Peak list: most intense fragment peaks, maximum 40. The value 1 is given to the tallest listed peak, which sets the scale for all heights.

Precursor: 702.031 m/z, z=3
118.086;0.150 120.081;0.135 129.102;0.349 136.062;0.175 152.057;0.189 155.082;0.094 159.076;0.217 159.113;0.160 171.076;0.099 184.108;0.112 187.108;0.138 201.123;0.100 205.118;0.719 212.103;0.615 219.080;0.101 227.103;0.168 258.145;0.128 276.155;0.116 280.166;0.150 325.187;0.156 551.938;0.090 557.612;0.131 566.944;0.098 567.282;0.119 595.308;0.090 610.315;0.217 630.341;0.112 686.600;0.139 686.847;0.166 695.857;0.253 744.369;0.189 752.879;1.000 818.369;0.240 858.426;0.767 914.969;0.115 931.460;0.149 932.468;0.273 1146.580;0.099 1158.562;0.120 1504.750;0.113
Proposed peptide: AM[+15.9949]KEENVKTVLMNPNIASV
Estimated confidence: 99%
PTMs: oxidation on M2 | Intensity explained: 67% | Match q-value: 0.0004 | Source protein: Carbamoyl-phosphate synthase [ammonia], mitochondrial (CPS1, P31327) | Taxon: Homo sapiens | Order not fixed by the main ion series: A1-M2, K3-V7, K8-V10, P14-N15
Peaks accounted for:
752.879,b13^2
858.426,b15^2
205.118,y2
212.103,int(NP)
695.857,b12^2
818.369,b7
159.076,int(AS)
744.369,b13-NH3^2
686.847,b12-H2O^2
325.187,int(PNI)
118.086,y1
187.108,y2-H2O
258.145,y3-H2O
276.155,y3
914.969,b16^2
1504.750,b13
184.108,int(NP-CO)
630.341,b11^2
219.080,b2
201.123,int(TV)
1146.580,b10
155.082,b2-CH4SO

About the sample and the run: Organism(s): Homo sapiens. The sample: extract: HLA-I bound peptides (immunoprecipitation). Digestion: none; peptides measured without protease treatment. The measurements used Orbitrap Fusion Lumos as the mass spectrometer and HCD for fragmentation.